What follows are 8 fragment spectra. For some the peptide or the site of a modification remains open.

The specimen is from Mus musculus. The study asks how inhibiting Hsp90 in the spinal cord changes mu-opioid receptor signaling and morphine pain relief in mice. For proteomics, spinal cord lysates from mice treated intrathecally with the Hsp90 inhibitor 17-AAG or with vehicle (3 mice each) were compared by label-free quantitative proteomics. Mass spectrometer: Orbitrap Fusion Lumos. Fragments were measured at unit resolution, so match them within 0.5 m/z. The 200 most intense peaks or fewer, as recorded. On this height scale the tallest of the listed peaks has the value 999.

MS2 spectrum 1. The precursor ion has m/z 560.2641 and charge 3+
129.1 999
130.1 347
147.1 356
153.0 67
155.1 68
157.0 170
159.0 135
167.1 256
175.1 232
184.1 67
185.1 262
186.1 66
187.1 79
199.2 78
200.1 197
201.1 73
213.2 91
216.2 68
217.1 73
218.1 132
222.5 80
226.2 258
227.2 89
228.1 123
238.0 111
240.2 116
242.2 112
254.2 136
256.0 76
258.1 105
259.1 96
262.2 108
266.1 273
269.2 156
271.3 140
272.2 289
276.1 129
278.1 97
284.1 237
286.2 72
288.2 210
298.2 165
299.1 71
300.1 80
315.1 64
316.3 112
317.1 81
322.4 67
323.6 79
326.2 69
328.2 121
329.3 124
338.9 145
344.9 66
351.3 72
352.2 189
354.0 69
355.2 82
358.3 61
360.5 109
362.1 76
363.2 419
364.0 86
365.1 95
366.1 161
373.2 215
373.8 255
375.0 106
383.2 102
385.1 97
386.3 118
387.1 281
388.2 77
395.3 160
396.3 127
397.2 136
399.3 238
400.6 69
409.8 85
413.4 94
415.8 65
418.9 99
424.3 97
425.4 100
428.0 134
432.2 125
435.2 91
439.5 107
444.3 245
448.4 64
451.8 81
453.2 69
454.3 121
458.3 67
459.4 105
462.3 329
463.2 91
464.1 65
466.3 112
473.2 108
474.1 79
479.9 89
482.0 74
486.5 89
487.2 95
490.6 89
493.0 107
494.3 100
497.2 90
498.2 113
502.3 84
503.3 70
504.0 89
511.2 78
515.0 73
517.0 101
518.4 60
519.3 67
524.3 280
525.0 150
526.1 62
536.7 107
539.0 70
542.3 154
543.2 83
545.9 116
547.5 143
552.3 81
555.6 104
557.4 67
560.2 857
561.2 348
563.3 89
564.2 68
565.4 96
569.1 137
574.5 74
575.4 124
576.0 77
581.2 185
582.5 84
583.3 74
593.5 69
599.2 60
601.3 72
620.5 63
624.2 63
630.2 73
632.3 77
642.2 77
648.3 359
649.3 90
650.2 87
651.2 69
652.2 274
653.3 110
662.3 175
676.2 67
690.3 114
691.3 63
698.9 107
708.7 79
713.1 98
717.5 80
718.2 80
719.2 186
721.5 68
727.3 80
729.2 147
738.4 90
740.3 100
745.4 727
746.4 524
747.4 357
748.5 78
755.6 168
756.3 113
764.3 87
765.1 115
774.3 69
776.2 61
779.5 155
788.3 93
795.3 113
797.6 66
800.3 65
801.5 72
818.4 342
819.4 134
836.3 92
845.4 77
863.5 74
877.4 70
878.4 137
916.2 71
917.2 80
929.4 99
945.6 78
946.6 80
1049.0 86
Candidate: AGGGRPSS(ph)PSPSVVSEK
Match probability: 0.75
Not ruled out: AGGGRPS(ph)SPSPSVVSEK (0.20)
Localization is not certain.
Annotated peaks (first sequence): b2 or y1-H2O at 129.1, y1 at 147.1, y2-H2O at 258.1, y2 at 276.1, y3 at 363.2, y3 iso1 at 364.0, b5 at 399.3, b10-H3PO4++ at 418.9, b9++ at 424.3, y4 at 462.3, y4 iso1 at 463.2, y6 at 648.3, y6 iso1 at 649.3, y7 at 745.4, y9 at 929.4

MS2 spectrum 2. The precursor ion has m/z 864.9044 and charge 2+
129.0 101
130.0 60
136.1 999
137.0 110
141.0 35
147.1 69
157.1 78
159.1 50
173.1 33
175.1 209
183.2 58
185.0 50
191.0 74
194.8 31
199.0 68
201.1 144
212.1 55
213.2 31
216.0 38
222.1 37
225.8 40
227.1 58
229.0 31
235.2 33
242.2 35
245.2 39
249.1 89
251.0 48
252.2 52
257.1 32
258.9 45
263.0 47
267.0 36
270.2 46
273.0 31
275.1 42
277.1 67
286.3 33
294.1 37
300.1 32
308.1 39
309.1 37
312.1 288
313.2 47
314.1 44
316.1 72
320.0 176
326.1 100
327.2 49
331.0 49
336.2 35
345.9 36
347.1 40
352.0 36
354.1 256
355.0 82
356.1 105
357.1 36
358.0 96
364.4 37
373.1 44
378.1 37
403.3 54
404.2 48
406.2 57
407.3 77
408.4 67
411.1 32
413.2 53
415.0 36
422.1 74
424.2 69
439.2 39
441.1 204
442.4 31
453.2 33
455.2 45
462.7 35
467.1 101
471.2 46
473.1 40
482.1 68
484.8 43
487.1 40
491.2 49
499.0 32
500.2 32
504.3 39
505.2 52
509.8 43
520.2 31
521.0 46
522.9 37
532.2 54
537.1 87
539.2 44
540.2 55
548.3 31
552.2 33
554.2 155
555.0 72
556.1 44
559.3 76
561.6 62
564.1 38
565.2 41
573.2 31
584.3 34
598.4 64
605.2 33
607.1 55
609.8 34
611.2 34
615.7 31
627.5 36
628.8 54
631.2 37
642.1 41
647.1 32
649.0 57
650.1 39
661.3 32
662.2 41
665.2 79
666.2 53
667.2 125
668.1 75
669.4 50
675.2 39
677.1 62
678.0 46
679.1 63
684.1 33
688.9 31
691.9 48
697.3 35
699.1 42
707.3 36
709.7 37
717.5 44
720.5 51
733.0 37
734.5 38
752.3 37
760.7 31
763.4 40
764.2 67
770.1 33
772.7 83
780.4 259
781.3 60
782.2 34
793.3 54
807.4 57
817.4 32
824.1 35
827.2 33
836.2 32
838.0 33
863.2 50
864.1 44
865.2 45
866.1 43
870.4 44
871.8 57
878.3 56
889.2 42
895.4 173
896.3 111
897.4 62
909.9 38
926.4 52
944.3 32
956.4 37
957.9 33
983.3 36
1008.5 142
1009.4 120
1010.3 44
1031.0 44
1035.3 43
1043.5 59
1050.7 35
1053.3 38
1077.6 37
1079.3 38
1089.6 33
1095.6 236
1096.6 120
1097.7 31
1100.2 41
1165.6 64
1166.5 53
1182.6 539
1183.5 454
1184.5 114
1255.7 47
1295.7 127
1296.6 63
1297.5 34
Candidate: S(ph)CYLSSLDLLLEHR
Match probability: 0.60
Not ruled out: SCYLS(ph)SLDLLLEHR (0.25); SCY(ph)LSSLDLLLEHR (0.10)
Localization is not certain.
Annotated peaks (first sequence): imm(Y) at 136.1, b2-H3PO4 at 173.1, y1 at 175.1, y2 at 312.1, y3 at 441.1, y4-NH3 at 537.1, y4 at 554.2, y4 iso1 at 555.0, y5 at 667.2, y6 at 780.4, y6 iso1 at 781.3, y7 at 895.4, y7 iso1 at 896.3, y8 at 1008.5, y9 at 1095.6, y9 iso1 at 1096.6, y10 at 1182.6, y10 iso1 at 1183.5, y11 at 1295.7, y11 iso1 at 1296.6

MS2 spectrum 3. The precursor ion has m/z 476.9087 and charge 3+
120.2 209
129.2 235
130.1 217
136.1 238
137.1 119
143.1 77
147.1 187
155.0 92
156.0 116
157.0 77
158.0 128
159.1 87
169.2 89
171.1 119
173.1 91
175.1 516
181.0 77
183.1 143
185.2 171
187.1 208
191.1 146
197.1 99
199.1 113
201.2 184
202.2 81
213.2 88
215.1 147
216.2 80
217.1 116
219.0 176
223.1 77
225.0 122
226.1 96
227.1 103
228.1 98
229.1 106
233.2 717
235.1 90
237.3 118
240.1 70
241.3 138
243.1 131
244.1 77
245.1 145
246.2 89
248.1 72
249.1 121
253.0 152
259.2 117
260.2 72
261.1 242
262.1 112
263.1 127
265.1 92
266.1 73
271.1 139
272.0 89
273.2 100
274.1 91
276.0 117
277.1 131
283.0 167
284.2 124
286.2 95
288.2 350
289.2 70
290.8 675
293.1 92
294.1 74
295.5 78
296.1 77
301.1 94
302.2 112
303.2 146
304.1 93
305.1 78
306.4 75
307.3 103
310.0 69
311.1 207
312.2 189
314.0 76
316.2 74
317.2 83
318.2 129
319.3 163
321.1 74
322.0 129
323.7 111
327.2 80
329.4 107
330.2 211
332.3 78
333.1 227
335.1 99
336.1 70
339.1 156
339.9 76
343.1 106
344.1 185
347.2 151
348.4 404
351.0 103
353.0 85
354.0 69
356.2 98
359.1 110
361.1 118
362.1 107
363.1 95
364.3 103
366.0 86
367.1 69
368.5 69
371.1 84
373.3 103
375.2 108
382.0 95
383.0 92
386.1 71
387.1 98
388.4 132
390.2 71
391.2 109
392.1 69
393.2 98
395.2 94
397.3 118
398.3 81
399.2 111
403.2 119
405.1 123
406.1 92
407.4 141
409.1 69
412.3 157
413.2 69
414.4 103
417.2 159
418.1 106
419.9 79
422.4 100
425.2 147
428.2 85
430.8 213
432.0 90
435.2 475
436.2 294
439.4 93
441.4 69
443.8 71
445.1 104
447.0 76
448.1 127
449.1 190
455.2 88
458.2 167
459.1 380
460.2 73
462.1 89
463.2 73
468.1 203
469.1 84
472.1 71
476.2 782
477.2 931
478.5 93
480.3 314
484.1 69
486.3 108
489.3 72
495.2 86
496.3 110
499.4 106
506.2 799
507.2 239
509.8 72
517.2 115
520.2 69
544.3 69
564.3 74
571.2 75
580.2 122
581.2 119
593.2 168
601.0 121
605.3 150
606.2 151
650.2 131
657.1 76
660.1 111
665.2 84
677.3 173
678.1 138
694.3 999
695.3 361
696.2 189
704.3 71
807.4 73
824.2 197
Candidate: AS(ph)RARLTSSMLR
Match probability: 0.98
Annotated peaks: y1 at 175.1, y2 at 288.2, y4 at 506.2, y4 iso1 at 507.2, y5 at 593.2, y6 at 694.3, y6 iso1 at 695.3, y7 at 807.4

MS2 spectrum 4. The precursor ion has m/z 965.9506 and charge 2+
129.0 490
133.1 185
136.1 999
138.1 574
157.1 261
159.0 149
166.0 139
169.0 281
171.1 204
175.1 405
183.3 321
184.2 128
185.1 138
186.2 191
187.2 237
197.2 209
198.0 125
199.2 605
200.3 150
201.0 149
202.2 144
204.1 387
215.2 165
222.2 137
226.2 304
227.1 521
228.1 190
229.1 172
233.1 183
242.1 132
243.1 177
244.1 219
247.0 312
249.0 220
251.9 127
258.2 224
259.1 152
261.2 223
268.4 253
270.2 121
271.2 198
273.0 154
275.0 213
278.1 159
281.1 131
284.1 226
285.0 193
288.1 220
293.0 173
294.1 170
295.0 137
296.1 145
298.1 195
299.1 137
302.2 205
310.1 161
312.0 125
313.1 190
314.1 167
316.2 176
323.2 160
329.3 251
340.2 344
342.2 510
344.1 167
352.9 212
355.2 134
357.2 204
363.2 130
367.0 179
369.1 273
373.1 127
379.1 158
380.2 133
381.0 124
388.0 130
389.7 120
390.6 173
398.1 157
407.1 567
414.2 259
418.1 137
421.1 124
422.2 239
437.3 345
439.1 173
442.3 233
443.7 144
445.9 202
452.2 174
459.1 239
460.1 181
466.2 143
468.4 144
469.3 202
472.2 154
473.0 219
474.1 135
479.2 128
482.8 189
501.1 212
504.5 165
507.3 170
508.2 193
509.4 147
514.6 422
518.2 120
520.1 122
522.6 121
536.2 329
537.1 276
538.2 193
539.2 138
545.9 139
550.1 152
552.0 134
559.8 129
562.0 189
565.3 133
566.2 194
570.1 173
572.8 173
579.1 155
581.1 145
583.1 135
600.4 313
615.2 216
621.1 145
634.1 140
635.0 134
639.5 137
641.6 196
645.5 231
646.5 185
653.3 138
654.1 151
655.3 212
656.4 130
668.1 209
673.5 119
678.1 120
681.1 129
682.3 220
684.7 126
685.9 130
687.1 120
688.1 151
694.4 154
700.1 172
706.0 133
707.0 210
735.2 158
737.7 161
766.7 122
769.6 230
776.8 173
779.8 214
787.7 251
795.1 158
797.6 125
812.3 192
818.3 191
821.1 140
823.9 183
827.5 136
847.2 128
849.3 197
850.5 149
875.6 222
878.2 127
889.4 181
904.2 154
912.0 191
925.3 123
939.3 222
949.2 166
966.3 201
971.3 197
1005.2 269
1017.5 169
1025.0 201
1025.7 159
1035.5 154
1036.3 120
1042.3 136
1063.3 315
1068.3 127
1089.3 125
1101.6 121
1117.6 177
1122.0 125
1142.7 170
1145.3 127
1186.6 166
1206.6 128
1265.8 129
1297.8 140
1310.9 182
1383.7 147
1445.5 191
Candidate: (ac)-KSVGSTPDSSNAY(ph)NIIR
Match probability: 0.55
Not ruled out: IRHYAQSRYDWS(ph)LR (0.05)
Annotated peaks (first sequence): b1 at 171.1, y1 at 175.1, b2 at 258.2, y2 at 288.1, a3 at 329.3, b3-NH3 at 340.2, b3 at 357.2, b4 at 414.2, b7-NH3 at 682.3, y9 at 1117.6

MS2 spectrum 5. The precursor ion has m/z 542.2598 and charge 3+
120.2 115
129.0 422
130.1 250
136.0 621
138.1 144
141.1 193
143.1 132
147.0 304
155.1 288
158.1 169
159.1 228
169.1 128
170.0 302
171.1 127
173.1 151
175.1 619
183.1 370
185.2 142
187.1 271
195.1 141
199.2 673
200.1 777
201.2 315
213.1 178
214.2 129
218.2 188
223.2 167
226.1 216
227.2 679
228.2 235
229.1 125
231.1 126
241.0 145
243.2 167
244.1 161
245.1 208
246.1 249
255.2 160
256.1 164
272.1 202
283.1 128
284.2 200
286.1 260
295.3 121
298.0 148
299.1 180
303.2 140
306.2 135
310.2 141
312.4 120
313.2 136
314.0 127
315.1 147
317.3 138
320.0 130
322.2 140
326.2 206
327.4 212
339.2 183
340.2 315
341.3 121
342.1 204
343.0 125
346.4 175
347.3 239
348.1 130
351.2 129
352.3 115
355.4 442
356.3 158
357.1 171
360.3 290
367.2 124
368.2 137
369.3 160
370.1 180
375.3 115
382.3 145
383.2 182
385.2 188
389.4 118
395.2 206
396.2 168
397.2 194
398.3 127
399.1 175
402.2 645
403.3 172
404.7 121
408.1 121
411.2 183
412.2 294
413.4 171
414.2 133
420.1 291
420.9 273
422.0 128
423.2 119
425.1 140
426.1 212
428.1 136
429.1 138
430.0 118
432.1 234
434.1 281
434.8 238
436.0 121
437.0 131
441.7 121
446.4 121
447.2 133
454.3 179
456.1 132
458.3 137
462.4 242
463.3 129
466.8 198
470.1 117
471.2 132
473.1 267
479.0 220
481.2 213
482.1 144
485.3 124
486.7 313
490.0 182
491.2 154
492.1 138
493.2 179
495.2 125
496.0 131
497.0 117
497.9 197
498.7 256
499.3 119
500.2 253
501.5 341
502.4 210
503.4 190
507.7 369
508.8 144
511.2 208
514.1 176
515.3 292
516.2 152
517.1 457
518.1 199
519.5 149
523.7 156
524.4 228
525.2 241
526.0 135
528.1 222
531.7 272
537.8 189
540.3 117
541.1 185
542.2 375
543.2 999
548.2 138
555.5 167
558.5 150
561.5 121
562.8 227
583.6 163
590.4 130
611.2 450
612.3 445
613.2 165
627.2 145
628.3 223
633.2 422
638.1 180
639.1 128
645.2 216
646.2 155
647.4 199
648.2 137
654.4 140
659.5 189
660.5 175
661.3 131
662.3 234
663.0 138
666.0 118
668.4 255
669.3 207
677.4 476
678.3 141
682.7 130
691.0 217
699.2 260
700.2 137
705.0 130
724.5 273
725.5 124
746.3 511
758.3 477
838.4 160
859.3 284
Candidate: not identified

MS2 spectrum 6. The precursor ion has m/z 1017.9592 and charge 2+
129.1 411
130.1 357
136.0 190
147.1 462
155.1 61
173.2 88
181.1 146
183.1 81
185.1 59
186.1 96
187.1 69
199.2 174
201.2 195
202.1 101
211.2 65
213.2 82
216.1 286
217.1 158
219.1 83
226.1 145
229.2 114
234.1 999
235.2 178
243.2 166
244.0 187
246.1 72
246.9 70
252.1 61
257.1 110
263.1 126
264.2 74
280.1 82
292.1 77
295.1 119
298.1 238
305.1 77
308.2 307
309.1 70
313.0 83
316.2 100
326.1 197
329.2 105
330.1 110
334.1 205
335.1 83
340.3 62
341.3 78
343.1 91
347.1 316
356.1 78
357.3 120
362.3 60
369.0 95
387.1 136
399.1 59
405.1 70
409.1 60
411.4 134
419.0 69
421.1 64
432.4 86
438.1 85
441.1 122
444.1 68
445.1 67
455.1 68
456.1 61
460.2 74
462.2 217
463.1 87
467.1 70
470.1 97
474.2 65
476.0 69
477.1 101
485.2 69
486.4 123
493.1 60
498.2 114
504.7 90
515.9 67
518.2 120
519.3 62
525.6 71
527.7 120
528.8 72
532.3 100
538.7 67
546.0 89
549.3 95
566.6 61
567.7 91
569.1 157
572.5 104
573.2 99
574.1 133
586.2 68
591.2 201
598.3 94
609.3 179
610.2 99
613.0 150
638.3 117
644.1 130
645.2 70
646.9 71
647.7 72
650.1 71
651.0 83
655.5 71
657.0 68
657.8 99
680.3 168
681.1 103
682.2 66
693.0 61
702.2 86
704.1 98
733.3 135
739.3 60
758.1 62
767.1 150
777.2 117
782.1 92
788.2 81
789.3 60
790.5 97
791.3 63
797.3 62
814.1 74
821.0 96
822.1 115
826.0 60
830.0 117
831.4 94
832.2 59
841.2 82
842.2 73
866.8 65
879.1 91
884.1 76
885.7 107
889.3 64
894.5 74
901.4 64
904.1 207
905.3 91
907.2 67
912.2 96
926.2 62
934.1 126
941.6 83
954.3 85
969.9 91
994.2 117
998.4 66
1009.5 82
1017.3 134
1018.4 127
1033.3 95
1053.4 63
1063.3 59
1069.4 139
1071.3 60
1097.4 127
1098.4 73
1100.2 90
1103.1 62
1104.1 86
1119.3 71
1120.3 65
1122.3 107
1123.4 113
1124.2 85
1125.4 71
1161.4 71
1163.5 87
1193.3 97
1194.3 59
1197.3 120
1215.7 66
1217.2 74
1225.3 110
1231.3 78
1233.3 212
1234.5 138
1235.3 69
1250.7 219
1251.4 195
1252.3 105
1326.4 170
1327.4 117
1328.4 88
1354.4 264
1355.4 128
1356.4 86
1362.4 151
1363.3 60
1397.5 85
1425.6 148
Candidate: none found

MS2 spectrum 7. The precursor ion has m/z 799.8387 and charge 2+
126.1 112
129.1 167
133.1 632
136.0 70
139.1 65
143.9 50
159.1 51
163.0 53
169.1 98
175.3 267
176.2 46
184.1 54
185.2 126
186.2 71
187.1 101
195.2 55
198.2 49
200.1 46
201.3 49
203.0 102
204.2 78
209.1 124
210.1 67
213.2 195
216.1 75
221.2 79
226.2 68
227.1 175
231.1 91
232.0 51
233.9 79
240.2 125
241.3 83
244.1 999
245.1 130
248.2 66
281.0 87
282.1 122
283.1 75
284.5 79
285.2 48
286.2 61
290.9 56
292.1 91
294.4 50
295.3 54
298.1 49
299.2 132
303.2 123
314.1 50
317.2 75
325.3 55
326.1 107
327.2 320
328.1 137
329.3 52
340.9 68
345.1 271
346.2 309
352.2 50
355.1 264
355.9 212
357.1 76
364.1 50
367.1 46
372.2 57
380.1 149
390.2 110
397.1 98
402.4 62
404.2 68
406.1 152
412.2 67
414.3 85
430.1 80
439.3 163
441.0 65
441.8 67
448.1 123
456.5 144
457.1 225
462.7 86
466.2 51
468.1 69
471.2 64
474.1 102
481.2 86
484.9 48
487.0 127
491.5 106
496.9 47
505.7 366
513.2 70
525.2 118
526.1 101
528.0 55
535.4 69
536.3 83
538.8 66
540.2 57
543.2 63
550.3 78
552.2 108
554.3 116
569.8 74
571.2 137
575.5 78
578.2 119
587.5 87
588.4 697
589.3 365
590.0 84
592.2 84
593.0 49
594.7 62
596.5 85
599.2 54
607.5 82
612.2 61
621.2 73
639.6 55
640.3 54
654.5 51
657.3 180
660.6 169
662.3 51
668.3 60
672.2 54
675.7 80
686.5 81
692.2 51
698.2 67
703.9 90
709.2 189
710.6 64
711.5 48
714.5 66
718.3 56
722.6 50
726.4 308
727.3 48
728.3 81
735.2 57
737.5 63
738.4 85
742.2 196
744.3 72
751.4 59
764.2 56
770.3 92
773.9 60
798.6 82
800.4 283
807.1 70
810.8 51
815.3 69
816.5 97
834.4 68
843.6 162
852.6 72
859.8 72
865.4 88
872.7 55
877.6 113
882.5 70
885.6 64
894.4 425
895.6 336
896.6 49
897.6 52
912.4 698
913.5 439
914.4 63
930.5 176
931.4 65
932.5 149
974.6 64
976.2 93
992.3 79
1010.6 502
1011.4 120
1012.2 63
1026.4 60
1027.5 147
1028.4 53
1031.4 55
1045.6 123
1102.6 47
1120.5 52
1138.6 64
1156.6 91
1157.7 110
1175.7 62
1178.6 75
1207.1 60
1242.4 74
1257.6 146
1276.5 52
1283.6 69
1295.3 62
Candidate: DQTEDPASS(ph)PTSKR
Match probability: 0.90
Not ruled out: DQTEDPAS(ph)SPTSKR (0.10)
Localization is not certain.
Annotated peaks (first sequence): y1 at 175.3, a2 at 216.1, b2-H2O at 226.2, b2-NH3 at 227.1, b2 at 244.1, y2-NH3 at 286.2, y2 at 303.2, a3 at 317.2, b3-H2O at 327.2, b3 at 345.1, y3 at 390.2, b4 at 474.1, y4 at 491.5, y9++ at 505.7, b5-H2O at 571.2, y5 at 588.4, b6-H2O at 668.3, y6-NH3 at 738.4, y9-H3PO4 at 912.4, y8 at 913.5, y8 iso1 at 914.4, y9 at 1010.6, y10-H3PO4 at 1027.5, y10-H3PO4 iso1 at 1028.4, y11-H3PO4 at 1156.6, y12-H3PO4 at 1257.6

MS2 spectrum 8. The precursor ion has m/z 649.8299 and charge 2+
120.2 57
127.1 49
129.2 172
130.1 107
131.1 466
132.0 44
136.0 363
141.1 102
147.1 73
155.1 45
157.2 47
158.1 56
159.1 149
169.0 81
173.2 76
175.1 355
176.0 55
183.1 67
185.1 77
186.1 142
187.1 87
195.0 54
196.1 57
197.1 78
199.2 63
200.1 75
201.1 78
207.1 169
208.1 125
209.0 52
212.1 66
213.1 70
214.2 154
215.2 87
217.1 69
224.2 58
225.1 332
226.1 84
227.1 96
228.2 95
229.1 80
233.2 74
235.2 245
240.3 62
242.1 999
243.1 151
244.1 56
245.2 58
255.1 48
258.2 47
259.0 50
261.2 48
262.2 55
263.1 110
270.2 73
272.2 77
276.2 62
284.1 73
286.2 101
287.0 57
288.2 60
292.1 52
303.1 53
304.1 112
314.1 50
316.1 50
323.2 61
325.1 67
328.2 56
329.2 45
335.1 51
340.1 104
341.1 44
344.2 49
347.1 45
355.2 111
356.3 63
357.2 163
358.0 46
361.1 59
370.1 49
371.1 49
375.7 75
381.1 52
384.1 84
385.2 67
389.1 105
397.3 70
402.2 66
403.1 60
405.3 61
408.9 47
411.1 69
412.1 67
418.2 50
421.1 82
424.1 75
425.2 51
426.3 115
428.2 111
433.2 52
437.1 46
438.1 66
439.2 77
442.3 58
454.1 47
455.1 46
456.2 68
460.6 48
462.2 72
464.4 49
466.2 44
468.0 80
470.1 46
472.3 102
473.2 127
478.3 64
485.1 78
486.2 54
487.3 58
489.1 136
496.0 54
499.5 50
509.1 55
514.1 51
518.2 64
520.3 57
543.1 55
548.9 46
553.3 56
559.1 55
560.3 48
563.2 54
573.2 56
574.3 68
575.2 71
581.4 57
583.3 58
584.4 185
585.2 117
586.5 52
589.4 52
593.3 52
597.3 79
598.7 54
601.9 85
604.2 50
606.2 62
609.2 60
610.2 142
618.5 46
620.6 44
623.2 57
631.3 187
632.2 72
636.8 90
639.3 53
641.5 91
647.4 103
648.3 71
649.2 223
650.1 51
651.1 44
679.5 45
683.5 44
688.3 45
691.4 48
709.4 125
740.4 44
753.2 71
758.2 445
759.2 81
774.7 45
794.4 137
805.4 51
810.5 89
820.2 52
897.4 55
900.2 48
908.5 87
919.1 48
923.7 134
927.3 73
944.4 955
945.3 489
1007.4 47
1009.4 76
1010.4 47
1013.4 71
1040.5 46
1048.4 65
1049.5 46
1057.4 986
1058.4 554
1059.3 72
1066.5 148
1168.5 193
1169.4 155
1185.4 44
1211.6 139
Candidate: KLLCSLGIDT(ph)R
Match probability: 0.45
Not ruled out: KLLCS(ph)LGIDTR (0.20)
Localization is not certain.
Annotated peaks (first sequence): y1 at 175.1, a2 at 214.2, b2-H2O at 224.2, b2-NH3 at 225.1, b2 at 242.1, y2-H3PO4 at 258.2, b3 at 355.2, y7++ at 421.1, y3-NH3 at 454.1, y5-H2O at 623.2, b8-H2O at 810.5, y8 at 944.4, y8 iso1 at 945.3, y9 at 1057.4, y9 iso1 at 1058.4